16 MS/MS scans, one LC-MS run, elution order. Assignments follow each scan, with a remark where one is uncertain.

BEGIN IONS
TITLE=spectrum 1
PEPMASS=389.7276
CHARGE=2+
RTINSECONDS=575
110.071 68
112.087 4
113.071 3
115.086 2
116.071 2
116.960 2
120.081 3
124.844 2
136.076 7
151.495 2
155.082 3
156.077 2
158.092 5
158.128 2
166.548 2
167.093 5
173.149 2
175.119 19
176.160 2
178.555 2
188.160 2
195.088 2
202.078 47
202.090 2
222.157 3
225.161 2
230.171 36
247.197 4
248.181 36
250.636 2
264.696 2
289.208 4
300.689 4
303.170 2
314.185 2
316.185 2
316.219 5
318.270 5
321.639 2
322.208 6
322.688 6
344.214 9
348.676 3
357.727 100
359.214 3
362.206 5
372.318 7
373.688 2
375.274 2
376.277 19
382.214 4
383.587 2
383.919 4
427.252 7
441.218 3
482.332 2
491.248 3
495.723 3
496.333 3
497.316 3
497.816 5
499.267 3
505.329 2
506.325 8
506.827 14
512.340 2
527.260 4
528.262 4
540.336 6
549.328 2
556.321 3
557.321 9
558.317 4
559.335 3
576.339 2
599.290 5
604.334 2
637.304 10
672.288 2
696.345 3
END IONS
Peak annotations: nothing assigned
Proposed peptide: no peptide assigned

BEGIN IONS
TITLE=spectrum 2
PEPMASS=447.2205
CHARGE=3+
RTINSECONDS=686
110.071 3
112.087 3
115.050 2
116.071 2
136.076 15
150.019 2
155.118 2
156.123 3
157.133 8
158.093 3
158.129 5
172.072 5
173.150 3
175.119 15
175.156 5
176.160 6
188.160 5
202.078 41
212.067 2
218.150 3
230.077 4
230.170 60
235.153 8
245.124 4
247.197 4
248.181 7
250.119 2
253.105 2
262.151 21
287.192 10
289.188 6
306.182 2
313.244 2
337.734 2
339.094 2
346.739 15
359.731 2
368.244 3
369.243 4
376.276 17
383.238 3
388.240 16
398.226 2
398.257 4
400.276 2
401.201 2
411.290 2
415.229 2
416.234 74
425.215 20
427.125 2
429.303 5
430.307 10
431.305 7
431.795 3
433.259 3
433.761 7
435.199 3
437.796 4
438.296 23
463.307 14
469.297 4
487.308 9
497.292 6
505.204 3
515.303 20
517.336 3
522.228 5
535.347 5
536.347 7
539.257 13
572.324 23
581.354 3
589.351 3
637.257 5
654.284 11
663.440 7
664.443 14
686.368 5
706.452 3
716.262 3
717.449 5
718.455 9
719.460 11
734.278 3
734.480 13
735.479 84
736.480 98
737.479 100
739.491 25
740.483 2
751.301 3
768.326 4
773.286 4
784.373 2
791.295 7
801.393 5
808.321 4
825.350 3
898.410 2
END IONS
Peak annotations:
y1: 175.119
y2: 262.151
y3: 425.215
y4: 539.257
y5: 654.284
y6: 768.326
y7: 825.350
b1: 287.192
b2: 416.234
b3: 515.303
b4: 572.324
b5: 686.368
b6: 801.393
y1-NH3: 158.093
y2-NH3: 245.124
y4-NH3: 522.228
y5-NH3: 637.257
y6-NH3: 751.301
y7-NH3: 808.321
b2-H2O: 398.226
b3-H2O: 497.292
b6-NH3: 784.373
b7-NH3: 898.410
a2: 388.240
a3: 487.308
imm(R-NH3): 112.087
imm(Y): 136.076
tag ion: 230.170
Proposed peptide: [TMT6plex]-GEVGNDNYSR, 99%
Bond coverage: 9 of 9; From protein: TonB-dependent receptor (EU348_22185, A0A411DTJ3); Residues: 179-188; Order taken from the database: none

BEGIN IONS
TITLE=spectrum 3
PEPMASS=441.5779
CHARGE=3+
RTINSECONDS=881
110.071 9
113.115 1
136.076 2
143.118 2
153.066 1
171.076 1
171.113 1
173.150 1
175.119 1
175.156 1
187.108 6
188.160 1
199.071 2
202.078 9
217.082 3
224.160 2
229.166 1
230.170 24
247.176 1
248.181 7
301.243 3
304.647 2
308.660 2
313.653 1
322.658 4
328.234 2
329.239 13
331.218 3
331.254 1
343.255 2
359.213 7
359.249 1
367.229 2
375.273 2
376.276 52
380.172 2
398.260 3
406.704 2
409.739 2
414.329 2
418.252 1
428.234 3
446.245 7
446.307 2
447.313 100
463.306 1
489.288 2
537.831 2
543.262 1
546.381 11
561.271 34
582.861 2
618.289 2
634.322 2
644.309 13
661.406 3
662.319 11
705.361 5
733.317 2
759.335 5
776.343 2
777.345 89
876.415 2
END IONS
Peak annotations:
y1: 376.276
y2: 447.313
y2++: 224.160
y3: 546.381
y4: 661.406
b1: 359.213
b2: 446.245
b3: 561.271
b4: 662.319
b5: 777.345
b6: 876.415
y1-NH3: 359.249
b2-H2O: 428.234
b3-H2O: 543.262
b4-H2O: 644.309
b5-H2O: 759.335
a1: 331.218
a2: 418.252
a4: 634.322
int. VA-CO: 143.118
int. VA: 171.113
int. DT-H2O: 199.071
int. DT: 217.082
tag ion: 230.170
Proposed peptide: [TMT6plex]-ESDTDVAK[TMT6plex], 98%
Bond coverage: 7 of 7; From protein: Carboxypeptidase regulatory-like domain-containing protein (EU348_17620, A0A411DRC8); Residues: 534-541; Order taken from the database: none

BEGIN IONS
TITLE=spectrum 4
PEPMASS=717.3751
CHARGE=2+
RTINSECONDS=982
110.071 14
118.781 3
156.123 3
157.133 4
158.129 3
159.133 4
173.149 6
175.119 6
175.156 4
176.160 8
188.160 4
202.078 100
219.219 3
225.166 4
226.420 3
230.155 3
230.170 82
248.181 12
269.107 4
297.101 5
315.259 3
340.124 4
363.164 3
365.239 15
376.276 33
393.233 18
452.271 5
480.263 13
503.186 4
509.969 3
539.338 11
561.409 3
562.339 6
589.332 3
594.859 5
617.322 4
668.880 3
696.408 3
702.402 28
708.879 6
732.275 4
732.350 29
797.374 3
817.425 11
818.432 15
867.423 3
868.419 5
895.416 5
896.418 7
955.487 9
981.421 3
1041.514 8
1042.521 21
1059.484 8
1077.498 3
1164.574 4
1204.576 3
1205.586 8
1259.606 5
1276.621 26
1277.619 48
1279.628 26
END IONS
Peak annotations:
y1: 376.276
y2: 539.338
y3: 702.402
y4: 817.425
y6: 1041.514
b1: 393.233
b2: 480.263
b3: 617.322
b4: 732.350
b5: 895.416
a1: 365.239
a2: 452.271
a3: 589.332
a5: 867.423
int. SHD: 340.124
int. SHDY: 503.186
imm(H): 110.071
tag ion: 230.170
Proposed peptide: [TMT6plex]-YSHDYYK[TMT6plex], 90%
Bond coverage: 6 of 6; Order taken from the database: none

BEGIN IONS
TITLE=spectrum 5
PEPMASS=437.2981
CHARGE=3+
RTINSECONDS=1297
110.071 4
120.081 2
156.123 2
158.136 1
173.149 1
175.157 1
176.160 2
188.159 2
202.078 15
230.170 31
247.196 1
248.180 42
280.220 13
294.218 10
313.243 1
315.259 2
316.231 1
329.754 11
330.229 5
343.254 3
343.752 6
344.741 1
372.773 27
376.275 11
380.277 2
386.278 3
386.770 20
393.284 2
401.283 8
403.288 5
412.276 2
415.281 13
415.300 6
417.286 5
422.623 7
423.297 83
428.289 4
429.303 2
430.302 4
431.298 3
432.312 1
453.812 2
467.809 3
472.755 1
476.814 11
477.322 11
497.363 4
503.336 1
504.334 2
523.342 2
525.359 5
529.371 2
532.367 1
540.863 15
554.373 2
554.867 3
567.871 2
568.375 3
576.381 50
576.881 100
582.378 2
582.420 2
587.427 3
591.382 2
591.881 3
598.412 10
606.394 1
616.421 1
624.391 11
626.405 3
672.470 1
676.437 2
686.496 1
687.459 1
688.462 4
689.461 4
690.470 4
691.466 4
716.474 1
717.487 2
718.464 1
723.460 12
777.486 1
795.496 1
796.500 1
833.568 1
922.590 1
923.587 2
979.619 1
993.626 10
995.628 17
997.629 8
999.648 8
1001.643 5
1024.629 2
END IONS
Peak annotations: nothing assigned
Proposed peptide: none found

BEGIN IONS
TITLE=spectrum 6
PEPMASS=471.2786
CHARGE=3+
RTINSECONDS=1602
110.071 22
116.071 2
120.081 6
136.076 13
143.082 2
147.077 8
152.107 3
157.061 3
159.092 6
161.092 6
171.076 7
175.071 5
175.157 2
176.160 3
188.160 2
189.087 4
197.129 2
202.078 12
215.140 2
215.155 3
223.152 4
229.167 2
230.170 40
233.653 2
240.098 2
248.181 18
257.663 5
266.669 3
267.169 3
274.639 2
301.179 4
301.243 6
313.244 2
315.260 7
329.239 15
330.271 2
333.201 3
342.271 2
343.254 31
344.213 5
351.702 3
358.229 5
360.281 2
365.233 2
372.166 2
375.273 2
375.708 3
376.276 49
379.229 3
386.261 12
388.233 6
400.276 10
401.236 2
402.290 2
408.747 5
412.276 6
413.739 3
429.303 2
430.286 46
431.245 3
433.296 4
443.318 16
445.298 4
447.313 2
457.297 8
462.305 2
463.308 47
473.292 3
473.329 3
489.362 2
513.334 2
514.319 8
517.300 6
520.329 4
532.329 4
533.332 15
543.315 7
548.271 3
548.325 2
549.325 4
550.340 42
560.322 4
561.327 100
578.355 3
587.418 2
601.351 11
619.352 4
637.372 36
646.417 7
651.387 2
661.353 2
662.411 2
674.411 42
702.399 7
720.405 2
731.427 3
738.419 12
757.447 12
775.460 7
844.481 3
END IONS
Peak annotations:
y1: 376.276
y2: 463.308
y3: 550.340
y4: 637.372
y5: 738.419
b1: 329.239
b2: 430.286
b3: 561.327
b4: 674.411
b5: 775.460
y2-H2O: 445.298
y2-H2O++: 223.152
y3-H2O: 532.329
y3-H2O++: 266.669
y5-H2O: 720.405
b2-H2O: 412.276
b3-H2O: 543.315
b5-H2O: 757.447
b6-H2O: 844.481
a1: 301.243
a2: 402.290
a3: 533.332
a4: 646.417
int. SS-CO: 147.077
int. SS-H2O: 157.061
int. TS-CO: 161.092
int. TS-H2O: 171.076
int. SS: 175.071
int. TS: 189.087
int. LT-H2O: 197.129
int. LT: 215.140
tag ion: 230.170
Proposed peptide: [TMT6plex]-VTMLTSSSK[TMT6plex], 99%
Bond coverage: 8 of 8; From protein: Glycosyltransferase WbuB (EU348_16710, A0A411DQU2); Residues: 35-43; Order taken from the database: none

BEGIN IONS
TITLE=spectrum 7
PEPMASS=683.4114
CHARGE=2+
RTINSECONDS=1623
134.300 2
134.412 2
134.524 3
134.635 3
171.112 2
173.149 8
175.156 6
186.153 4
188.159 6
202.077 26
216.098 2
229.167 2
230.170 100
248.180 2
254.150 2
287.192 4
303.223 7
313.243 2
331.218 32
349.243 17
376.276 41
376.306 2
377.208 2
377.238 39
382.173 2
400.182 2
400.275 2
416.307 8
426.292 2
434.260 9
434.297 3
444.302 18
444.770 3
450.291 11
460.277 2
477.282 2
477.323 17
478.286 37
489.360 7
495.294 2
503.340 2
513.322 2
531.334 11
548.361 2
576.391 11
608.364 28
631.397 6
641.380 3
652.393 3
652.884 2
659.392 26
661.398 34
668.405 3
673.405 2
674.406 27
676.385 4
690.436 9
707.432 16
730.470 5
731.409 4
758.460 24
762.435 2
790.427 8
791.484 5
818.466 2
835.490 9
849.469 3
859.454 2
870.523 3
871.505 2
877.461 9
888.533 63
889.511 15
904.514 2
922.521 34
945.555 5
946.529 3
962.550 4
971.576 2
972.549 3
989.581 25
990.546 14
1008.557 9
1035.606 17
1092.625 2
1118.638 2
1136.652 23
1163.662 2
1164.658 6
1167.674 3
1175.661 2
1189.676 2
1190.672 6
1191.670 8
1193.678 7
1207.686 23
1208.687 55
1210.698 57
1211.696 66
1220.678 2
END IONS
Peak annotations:
y1: 376.276
y2: 489.360
y3: 576.391
y4: 690.436
y5: 791.484
y6: 888.533
y6++: 444.770
y7: 989.581
y7++: 495.294
b1: 377.238
b2: 478.286
b4: 676.385
b5: 790.427
b6: 877.461
b7: 990.546
y4-NH3: 673.405
y6-H2O: 870.523
y6-NH3: 871.505
y7-H2O: 971.576
b2-H2O: 460.277
b6-H2O: 859.454
a1: 349.243
a2: 450.291
a5: 762.435
a6: 849.469
a7: 962.550
precursor-H2O++: 674.406
int. PTNS: 400.182
tag ion: 230.170
Proposed peptide: [TMT6plex]-FTPTNSLK[TMT6plex], 98%
Bond coverage: 7 of 7; Order taken from the database: none

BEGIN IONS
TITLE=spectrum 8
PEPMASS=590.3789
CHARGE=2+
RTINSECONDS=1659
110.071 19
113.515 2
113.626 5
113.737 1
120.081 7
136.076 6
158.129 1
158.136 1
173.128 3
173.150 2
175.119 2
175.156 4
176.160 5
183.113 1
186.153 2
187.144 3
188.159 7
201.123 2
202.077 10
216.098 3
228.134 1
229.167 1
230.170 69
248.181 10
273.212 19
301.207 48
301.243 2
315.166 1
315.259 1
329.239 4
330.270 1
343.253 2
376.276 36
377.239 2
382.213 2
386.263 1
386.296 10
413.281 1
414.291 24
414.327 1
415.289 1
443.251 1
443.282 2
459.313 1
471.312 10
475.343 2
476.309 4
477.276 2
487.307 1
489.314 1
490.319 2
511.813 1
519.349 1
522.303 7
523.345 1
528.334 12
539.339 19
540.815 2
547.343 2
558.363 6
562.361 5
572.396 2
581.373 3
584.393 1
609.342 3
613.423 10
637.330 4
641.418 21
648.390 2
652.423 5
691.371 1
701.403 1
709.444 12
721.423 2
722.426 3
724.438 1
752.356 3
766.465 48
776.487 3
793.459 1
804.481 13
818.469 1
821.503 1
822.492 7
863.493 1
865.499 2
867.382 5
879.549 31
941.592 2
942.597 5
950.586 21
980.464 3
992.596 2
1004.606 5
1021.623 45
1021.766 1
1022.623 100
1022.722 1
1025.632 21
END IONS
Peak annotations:
y1: 376.276
y2: 539.339
y3: 652.423
y4: 709.444
y5: 766.465
y6: 879.549
b1: 301.207
b2: 414.291
b3: 471.312
b4: 528.334
b5: 641.418
b6: 804.481
a1: 273.212
a2: 386.296
a5: 613.423
a6: 776.487
precursor-H2O++: 581.373
int. IGG: 228.134
imm(Y): 136.076
tag ion: 230.170
Proposed peptide: [TMT6plex]-AIGGLYK[TMT6plex], 90%
Bond coverage: 6 of 6; Order taken from the database: none

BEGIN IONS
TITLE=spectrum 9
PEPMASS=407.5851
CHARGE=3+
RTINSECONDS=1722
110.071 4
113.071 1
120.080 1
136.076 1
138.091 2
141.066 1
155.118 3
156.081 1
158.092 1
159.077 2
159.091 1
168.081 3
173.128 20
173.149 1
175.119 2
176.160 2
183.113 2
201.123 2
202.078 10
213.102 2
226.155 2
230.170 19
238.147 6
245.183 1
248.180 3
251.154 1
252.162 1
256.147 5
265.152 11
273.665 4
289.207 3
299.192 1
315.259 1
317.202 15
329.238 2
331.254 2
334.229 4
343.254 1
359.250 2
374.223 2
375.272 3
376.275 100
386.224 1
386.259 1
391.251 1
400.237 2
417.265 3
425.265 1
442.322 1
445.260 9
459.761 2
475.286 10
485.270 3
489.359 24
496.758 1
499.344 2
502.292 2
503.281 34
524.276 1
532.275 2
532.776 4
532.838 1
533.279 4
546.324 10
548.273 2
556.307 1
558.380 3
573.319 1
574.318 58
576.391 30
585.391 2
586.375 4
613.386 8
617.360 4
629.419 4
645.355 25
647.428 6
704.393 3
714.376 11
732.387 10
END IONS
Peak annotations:
y1: 376.275
y2: 489.359
y2++: 245.183
y3: 576.391
y4: 647.428
b1: 317.202
b2: 503.281
b3: 574.318
b4: 645.355
b5: 732.387
y1-NH3: 359.250
y3-H2O: 558.380
y4-H2O: 629.419
b2-H2O: 485.270
b3-H2O: 556.307
b5-H2O: 714.376
a1: 289.207
a2: 475.286
a3: 546.324
a4: 617.360
a5: 704.393
int. AS-H2O: 141.066
int. AS: 159.077
int. SI-CO: 173.128
int. SI-H2O: 183.113
int. SI: 201.123
imm(W): 159.091
tag ion: 230.170
Proposed peptide: [TMT6plex]-SWAASIK[TMT6plex], 90%
Bond coverage: 6 of 6; Order taken from the database: none

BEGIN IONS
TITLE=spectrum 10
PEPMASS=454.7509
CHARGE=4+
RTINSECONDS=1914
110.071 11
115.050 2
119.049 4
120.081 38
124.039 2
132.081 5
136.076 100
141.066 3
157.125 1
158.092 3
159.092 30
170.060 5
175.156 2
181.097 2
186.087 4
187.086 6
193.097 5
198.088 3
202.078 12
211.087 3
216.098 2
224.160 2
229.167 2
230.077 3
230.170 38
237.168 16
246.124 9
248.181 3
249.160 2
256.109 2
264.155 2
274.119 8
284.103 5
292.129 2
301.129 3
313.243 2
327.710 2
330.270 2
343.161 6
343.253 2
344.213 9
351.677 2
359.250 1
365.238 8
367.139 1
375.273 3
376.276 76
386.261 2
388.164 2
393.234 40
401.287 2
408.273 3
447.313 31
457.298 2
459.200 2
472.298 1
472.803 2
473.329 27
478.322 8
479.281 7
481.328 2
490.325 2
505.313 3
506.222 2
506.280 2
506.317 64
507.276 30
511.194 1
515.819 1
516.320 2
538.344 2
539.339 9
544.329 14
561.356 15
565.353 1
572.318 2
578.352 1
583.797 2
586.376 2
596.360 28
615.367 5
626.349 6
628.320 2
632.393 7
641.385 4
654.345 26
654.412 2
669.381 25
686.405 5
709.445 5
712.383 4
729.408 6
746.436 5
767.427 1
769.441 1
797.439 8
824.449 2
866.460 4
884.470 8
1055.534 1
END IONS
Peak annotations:
y1: 376.276
y2: 447.313
y2++: 224.160
y3: 561.356
y4: 632.393
y5: 746.436
y10++: 712.383
b1: 393.234
b2: 506.317
b3: 669.381
b4: 797.439
b5: 884.470
y1-NH3: 359.250
y3-NH3: 544.329
y4-NH3: 615.367
y5-NH3: 729.408
b5-H2O: 866.460
a1: 365.238
a2: 478.322
a3: 641.385
a4: 769.441
int. NA-CO: 158.092
int. NA: 186.087
int. QS-H2O: 198.088
int. QS: 216.098
int. SW-CO: 246.124
int. SW-H2O: 256.109
int. SW: 274.119
int. YQ: 292.129
int. WN: 301.129
int. SWN: 388.164
int. SWNA: 459.200
imm(Y): 136.076
imm(W): 159.092
tag ion: 230.170
Proposed peptide: [TMT6plex]-YLYQSWNANAK[TMT6plex], 99%
Bond coverage: 10 of 10; Order taken from the database: none

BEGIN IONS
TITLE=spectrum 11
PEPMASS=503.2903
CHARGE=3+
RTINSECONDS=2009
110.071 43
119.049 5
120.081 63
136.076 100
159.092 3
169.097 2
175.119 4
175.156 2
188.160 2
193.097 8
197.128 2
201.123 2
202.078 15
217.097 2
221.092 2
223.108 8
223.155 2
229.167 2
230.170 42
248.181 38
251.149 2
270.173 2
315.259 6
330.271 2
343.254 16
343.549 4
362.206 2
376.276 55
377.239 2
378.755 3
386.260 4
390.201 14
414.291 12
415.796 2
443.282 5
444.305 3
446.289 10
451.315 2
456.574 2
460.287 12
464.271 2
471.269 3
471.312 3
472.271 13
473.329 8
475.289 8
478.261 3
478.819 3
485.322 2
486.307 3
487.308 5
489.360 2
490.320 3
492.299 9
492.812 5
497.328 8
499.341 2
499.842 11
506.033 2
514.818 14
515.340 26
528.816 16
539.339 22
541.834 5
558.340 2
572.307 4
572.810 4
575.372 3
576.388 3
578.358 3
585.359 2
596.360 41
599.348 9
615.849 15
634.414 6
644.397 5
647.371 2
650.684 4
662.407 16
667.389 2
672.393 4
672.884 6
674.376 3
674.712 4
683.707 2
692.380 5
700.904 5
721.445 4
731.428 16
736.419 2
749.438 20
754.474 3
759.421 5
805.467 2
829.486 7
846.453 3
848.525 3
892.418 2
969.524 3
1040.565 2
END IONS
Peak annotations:
y1: 376.276
y2: 539.339
y2++: 270.173
y3: 596.360
y4: 759.421
y5: 846.453
b1: 343.254
b2: 414.291
b3: 515.340
b4: 662.407
b5: 749.438
b7: 969.524
b3-H2O: 497.328
b4-H2O: 644.397
b5-H2O: 731.428
a1: 315.259
a4: 634.414
a5: 721.445
int. YG-CO: 193.097
int. YG: 221.092
imm(F): 120.081
imm(Y): 136.076
tag ion: 230.170
Proposed peptide: [TMT6plex]-LATFSYGYK[TMT6plex], 99%
Bond coverage: 8 of 8; From protein: Uncharacterized protein (EU348_21765, A0A411DTM3); Residues: 21-29; Order taken from the database: none

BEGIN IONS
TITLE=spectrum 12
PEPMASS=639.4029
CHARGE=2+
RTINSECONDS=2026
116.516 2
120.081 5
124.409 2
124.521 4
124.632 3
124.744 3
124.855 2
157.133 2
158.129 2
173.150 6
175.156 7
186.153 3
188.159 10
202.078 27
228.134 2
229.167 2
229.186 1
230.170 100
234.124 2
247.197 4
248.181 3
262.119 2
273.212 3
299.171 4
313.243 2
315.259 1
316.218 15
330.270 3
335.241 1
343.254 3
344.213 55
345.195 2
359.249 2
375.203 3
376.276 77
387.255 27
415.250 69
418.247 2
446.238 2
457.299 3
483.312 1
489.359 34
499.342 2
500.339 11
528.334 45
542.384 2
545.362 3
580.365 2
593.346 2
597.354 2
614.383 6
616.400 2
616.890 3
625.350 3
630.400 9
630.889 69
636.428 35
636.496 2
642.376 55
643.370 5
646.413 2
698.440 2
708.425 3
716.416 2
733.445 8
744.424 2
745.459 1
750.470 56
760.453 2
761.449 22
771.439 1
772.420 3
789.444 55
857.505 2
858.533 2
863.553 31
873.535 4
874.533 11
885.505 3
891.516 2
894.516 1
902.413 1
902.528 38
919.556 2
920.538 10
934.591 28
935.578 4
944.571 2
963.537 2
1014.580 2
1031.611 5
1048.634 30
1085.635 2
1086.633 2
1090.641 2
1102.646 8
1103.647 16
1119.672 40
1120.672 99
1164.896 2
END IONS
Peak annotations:
y1: 376.276
y2: 489.359
y3: 636.428
y4: 750.470
y5: 863.553
y6: 934.591
b1: 344.213
b2: 415.250
b3: 528.334
b4: 642.376
b5: 789.444
b6: 902.528
y1-NH3: 359.249
y4-NH3: 733.445
b4-NH3: 625.350
b5-H2O: 771.439
b5-NH3: 772.420
b6-NH3: 885.505
a1: 316.218
a2: 387.255
a3: 500.339
a4: 614.383
a5: 761.449
a6: 874.533
precursor-H2O++: 630.400
precursor-NH3++: 630.889
int. LN: 228.134
int. NF-CO: 234.124
int. NF: 262.119
int. ALN: 299.171
int. LNF: 375.203
int. ALNF: 446.238
imm(F): 120.081
tag ion: 230.170
Proposed peptide: [TMT6plex]-NALNFIK[TMT6plex], 90%
Bond coverage: 6 of 6; From protein: Peptidase (EU348_10985, A0A411DMT2); Residues: 314-320; Order taken from the database: none

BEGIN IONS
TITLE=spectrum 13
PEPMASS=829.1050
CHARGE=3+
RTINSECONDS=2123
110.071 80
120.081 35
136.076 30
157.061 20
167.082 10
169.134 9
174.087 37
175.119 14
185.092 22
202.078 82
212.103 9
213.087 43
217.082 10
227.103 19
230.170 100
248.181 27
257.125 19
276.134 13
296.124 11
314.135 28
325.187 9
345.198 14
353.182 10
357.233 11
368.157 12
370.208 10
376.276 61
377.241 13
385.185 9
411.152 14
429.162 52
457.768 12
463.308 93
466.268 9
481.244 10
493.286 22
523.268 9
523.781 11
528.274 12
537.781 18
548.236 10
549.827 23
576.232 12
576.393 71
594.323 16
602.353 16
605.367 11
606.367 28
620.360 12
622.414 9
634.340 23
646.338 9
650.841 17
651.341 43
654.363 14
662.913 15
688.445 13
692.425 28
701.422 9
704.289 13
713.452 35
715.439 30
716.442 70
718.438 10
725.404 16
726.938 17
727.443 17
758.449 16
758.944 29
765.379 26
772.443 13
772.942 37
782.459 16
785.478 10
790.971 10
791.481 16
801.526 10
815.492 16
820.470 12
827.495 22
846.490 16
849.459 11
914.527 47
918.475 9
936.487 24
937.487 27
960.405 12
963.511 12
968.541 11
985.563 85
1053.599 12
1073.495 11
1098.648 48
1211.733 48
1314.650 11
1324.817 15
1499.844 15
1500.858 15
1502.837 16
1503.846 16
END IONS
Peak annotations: nothing assigned
Proposed peptide: unidentified

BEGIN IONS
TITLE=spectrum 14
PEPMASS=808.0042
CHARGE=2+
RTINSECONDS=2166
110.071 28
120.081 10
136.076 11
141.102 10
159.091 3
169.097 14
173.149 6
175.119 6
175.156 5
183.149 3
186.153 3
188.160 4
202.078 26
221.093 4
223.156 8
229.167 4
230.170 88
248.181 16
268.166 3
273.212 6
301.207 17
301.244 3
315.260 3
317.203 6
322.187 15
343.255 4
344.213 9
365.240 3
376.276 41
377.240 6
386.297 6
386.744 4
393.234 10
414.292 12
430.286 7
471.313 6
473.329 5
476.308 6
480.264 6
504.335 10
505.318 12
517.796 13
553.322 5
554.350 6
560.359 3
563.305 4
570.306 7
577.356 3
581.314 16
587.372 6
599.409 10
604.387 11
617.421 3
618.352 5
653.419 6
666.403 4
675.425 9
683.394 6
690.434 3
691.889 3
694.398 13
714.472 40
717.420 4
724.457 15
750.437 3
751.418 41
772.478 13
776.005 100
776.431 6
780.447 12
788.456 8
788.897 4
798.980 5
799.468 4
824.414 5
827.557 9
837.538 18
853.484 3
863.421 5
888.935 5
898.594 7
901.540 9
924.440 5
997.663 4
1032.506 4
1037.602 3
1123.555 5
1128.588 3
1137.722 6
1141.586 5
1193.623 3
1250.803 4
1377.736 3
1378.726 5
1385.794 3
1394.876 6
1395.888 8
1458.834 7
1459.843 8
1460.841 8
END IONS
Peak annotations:
y1: 376.276
y2: 504.335
y3: 617.421
y4: 714.472
y5: 827.557
y6: 898.594
y7: 997.663
b1: 301.207
b2: 414.292
b3: 471.313
b4: 618.352
b5: 717.420
b6: 788.456
b7: 901.540
y3-H2O: 599.409
y9-CH4SO: 1137.722
y10-CH4SO: 1250.803
b4-CH4SO: 554.350
b5-CH4SO: 653.419
b6-CH4SO: 724.457
b7-CH4SO: 837.538
a1: 273.212
a2: 386.297
precursor-CH4SO++: 776.005
tag ion: 230.170
Proposed peptide: [TMT6plex]-AIGM[Oxidation]VALPIQK[TMT6plex], 99%
Bond coverage: 10 of 10; From protein: 3-hydroxyacyl-CoA dehydrogenase (EU348_03945, A0A411DJ02); Residues: 174-184; Order taken from the database: none

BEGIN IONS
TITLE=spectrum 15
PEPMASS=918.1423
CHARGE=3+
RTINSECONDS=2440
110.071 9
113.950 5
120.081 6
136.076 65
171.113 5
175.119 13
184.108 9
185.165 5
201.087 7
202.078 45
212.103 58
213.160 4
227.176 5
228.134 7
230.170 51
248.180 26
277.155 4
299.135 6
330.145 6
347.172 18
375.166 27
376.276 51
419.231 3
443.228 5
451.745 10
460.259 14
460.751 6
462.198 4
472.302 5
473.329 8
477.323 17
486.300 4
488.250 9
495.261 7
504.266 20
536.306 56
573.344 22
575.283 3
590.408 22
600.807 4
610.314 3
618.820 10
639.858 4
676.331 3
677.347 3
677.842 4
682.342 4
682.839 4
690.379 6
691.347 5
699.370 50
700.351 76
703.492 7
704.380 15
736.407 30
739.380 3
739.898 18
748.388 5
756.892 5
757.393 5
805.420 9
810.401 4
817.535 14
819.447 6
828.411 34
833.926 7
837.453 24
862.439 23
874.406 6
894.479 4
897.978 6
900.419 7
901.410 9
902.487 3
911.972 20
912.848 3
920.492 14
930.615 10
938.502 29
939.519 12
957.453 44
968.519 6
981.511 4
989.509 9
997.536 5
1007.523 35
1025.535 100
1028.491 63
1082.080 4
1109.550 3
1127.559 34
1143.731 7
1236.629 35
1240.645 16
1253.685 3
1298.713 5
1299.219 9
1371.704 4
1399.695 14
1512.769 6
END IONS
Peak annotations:
y1: 376.276
y2: 536.306
y3: 699.370
y4: 828.411
y5: 957.453
y6: 1028.491
y7: 1127.559
y8: 1240.645
b2: 460.259
b3: 573.344
b4: 736.407
b5: 837.453
b6: 938.502
b7: 1025.535
b9: 1236.629
b10: 1399.695
b11: 1512.769
y3-NH3: 682.342
y4-H2O: 810.401
y7-H2O: 1109.550
b5-H2O: 819.447
b6-H2O: 920.492
b7-H2O: 1007.523
a7: 997.536
a10: 1371.704
int. VA: 171.113
int. PN-CO: 184.108
int. LV-CO: 185.165
int. AE: 201.087
int. PN: 212.103
int. LV: 213.160
int. LL: 227.176
int. IY: 277.155
int. SPN: 299.135
int. PNY: 375.166
int. SPNY: 462.198
int. PNYL: 488.250
imm(Y): 136.076
tag ion: 230.170
Proposed peptide: [TMT6plex]-TEIYTTSPNYLLVAEEYC[Carbamidomethyl]K[TMT6plex], 99%
Bond coverage: 16 of 18; Order taken from the database: T1-E2, P8-N9

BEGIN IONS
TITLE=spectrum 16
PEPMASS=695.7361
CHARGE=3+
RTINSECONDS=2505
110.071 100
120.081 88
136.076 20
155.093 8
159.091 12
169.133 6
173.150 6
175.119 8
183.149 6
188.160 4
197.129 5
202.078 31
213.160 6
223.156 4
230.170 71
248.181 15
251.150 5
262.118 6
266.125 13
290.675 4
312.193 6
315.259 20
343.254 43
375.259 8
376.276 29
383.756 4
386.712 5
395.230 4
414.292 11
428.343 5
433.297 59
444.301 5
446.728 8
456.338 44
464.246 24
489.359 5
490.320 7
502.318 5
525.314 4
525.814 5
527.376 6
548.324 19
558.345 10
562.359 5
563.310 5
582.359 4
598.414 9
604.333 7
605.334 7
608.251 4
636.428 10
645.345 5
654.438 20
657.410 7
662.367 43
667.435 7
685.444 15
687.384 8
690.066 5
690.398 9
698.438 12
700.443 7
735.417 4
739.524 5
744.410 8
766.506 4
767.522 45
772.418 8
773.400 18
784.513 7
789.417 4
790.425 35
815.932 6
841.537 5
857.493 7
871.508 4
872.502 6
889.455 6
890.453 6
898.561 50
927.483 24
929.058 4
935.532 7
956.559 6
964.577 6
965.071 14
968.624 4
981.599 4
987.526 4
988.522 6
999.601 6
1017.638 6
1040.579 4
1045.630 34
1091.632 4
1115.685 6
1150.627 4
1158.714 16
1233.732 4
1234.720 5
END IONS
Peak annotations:
y1: 376.276
y2: 433.297
y5: 790.425
y6: 927.483
y6++: 464.246
b1: 343.254
b2: 456.338
b4: 654.438
b5: 767.522
b6: 898.561
b7: 1045.630
b8: 1158.714
y5-H2O: 772.418
y5-NH3: 773.400
y5-H2O++: 386.712
b4-H2O: 636.428
a1: 315.259
a2: 428.343
a5: 739.524
a7: 1017.638
precursor-NH3+++: 690.066
int. IH-CO: 223.156
int. IH: 251.150
int. IPT: 312.193
imm(H): 110.071
imm(F): 120.081
tag ion: 230.170
precursor-NH3+++ M+1: 690.398
Proposed peptide: [TMT6plex]-IIPTLMFIHENNGK[TMT6plex], 99%
Bond coverage: 10 of 13; Order taken from the database: P3-T4, E10-N12

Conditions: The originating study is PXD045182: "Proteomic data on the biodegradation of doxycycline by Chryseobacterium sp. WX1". Sample: Chryseobacterium sp. P567. Recorded for this sample: strain: WX1; material: cells; time: 24 h; medium: doxycycline degradation medium. The proteins underwent trypsin digestion. Run on Orbitrap Exploris 480, fragmented with HCD.